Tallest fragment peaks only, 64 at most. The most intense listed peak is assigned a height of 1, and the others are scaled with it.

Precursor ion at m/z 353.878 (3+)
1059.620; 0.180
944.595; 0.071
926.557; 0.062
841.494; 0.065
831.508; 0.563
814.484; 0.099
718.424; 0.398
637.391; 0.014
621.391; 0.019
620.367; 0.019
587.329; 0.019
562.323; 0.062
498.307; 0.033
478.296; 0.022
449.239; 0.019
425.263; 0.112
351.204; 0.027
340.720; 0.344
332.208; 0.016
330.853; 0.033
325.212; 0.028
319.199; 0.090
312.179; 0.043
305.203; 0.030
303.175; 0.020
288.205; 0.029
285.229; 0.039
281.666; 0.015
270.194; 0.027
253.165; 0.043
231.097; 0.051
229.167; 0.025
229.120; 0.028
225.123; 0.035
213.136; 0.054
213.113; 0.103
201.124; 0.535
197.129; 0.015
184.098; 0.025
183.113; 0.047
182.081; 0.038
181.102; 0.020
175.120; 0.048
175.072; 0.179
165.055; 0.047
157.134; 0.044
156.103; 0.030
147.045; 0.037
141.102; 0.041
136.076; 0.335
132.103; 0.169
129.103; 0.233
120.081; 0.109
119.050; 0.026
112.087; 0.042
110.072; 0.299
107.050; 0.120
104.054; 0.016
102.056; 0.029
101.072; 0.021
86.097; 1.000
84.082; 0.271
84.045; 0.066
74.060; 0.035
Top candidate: DLLRHHRI [about even]; or DLIRHHRI [about even]
I/L variants: identical fragment masses.
Neutral mass: 1058.612 Da
Fragment matches, taking the likeliest candidate:
ion	m/z
immonium L/I	86.10
immonium H	110.07
immonium R-NH3	112.09
y1	132.10
a2	201.12
y3++	213.14
b2	229.12
y2-H2O	270.19
y4++	281.67
y2	288.21
y5-NH3++	351.20
y3	425.26
b4	498.31
y4	562.32
internal-RHHR	587.33
y5	718.42
y6-NH3	814.48
y6	831.51
y7	944.60
precursor	1059.62

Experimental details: Sample organism: Homo sapiens. Conditions of this sample: extract: MHC class I immunoprecipitated peptides. The peptides were measured without protease digestion. Instrument for these spectra: orbitrap.